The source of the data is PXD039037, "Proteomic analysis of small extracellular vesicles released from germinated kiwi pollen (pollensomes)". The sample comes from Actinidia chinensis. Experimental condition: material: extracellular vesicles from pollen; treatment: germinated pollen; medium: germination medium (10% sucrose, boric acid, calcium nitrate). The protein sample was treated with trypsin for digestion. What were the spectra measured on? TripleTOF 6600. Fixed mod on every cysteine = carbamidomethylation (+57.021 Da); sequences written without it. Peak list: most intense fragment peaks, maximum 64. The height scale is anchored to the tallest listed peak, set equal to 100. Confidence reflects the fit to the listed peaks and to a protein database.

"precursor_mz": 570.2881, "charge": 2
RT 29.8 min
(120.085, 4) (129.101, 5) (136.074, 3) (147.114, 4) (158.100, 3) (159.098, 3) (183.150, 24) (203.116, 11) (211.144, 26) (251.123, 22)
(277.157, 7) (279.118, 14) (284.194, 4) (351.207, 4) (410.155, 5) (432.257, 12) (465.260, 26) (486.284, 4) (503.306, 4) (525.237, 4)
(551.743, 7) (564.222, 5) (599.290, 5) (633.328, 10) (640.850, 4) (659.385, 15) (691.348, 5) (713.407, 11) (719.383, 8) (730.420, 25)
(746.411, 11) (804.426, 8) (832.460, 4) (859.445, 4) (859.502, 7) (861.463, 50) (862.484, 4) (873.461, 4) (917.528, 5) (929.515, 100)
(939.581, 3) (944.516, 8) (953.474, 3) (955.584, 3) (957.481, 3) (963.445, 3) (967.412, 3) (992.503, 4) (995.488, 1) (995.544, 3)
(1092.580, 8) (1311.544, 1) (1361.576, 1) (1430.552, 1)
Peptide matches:
1. FMMANGTLVR | 90%
Chemical formula: C49H82N14O13S2; Monoisotopic mass: 1138.5627 Da; Bond coverage: 4 of 9; Residues whose order the peaks leave open: N5-R10
What each peak is: [(251.123, "a2"), (279.118, "b2"), (410.155, "b3"), (659.385, "y6"), (730.420, "y7"), (861.463, "y8"), (992.503, "y9")]